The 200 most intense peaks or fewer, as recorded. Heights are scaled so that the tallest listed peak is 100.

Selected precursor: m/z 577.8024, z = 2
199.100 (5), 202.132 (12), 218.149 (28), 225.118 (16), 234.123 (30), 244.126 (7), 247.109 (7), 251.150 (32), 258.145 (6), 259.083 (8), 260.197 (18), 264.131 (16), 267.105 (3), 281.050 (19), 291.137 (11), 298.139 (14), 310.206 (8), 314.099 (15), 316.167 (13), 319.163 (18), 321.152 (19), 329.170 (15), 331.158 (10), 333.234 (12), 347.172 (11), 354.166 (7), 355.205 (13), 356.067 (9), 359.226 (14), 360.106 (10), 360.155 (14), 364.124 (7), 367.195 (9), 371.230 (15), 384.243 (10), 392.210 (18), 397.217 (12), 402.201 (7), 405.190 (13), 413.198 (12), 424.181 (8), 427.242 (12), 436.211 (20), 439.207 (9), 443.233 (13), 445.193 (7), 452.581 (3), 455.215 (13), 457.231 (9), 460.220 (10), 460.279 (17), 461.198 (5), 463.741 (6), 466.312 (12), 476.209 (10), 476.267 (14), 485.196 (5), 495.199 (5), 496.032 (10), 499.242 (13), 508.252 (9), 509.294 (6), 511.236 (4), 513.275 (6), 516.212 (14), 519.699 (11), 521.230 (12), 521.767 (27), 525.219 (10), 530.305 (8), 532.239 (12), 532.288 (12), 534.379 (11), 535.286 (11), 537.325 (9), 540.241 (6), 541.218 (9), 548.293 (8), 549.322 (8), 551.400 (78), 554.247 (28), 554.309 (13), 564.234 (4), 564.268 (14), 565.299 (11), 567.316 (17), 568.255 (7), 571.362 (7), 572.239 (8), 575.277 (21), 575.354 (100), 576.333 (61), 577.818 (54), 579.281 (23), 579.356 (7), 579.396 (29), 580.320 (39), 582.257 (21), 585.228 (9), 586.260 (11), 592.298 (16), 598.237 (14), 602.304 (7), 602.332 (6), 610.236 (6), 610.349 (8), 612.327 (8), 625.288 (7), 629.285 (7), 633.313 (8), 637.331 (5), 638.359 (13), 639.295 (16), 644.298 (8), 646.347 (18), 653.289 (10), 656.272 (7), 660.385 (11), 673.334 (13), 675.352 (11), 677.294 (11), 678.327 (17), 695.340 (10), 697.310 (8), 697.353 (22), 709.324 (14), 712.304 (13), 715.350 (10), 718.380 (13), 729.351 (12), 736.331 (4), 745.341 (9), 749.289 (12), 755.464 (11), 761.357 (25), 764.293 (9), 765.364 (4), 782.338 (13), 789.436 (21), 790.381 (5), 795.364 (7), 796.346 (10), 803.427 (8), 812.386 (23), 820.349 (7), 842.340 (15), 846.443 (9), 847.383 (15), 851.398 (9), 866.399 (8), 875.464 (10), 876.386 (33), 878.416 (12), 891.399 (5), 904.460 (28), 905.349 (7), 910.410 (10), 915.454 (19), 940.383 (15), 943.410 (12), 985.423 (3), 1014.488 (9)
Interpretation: IHDESLAELK
Conf.: 90%
Formula: C50H83N13O18
Monoisotopic mass: 1153.5979 Da
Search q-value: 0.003
Measured neutral mass: 1153.590 Da
Stretches of unproven order: I1-H2, A7-E8, L9-K10
Identified fragments: 260.20 (y2), 460.28 (y4), 660.39 (y6), 789.44 (y7), 904.46 (y8), 251.15 (b2), 582.26 (b5), 695.34 (b6), 371.23 (y3-H2O), 564.23 (b5-H2O), 439.21 (b8-H2O++)

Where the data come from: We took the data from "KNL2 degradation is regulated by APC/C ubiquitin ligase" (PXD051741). Source organism: Arabidopsis thaliana. Recorded for this sample: extract: IgG bead affinity purification, in-gel tryptic digest. Peptides were produced with trypsin as the protease. The instrument in this experiment was maXis.